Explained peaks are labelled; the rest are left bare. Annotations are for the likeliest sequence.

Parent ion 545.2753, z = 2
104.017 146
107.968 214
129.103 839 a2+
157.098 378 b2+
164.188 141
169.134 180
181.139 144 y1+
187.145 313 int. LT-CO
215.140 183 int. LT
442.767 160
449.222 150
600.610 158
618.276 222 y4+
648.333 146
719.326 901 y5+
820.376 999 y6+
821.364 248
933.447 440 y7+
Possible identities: {"GVLTTC(cam)YNR(+6)": "near certain"}
PTMs: carbamidomethylation on C6 and a heavy SILAC label on R9; Chemical formula: C39[13C]6H74N14O15S; Precursor mass error: -1.8 ppm; Cleavages seen: 5 of 8; From protein: EARP and GARP complex-interacting protein 1 (EIPR1, Q53HC9); Position in protein: 78-86; Species: Homo sapiens; Measured neutral mass: 1088.536 Da

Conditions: Sampled organism(s): Homo sapiens. The sample: strain: SNU-5; material: cells; health: stomach cancer; fraction: fraction 7. Proteolysis was carried out with trypsin. Spectra were recorded on Q Exactive using HCD fragmentation.